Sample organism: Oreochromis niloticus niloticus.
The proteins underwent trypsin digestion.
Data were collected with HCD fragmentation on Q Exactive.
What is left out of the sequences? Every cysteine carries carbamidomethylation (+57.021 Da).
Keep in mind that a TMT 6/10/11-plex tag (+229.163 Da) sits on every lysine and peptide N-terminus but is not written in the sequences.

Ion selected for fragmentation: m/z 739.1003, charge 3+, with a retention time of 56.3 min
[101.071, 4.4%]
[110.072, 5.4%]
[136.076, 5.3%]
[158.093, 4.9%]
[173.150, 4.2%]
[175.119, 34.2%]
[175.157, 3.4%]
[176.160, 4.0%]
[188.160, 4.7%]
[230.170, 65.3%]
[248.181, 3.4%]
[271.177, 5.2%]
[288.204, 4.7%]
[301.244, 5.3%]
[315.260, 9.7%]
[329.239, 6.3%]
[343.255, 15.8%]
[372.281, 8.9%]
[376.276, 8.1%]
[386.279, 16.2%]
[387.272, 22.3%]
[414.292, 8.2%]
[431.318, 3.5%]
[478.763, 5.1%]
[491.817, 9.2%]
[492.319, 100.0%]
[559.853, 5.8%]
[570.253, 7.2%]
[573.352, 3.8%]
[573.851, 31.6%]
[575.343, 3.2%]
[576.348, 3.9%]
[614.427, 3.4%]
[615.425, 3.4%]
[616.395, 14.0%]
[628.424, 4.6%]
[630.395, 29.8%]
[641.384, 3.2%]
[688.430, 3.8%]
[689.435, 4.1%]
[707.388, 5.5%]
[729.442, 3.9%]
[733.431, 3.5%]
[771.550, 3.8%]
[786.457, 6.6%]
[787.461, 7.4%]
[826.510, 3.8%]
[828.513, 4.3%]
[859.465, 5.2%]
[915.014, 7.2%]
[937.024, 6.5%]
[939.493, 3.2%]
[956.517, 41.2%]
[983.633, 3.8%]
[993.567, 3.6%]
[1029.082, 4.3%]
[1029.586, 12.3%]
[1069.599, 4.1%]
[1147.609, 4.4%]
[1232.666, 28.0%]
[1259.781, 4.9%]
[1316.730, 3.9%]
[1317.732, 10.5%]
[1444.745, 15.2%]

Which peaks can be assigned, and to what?
175.119 (y1 +R); 288.204 (y2 +L); 387.272 (y3 +V); 859.465 (y7); 956.517 (y8 +P); 478.763 (y8++); 1069.599 (y9 +I); 1232.666 (y10 +Y); 1444.745 (y12 +PD); 937.024 (y14++ +AK); 343.255 (b1 +I); 414.292 (b2 +A); 771.550 (b3 +K); 386.279 (b3++); 983.633 (b5 +PD); 492.319 (b5++); 573.851 (b6++ +Y); 1259.781 (b7 +I); 630.395 (b7++); 729.442 (b9++ +PT); 915.014 (b12++ +QQD); 158.093 (y1-NH3); 271.177 (y2-NH3); 939.493 (y8-NH3); 315.260 (a1); 733.431 (precursor-NH3+++); 570.253 (int. PTQQD); 641.384 (int. AKPD); 101.071 (immonium Q); 136.076 (immonium Y); 230.170 (whole tag)

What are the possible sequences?
IAKPDYIPTQQDVLR
Chance of being right: 0.99

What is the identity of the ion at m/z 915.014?
The signal at m/z 915.014 is annotated b12++: the first 12 residues (IAKPDYIPTQQD), charge 2+.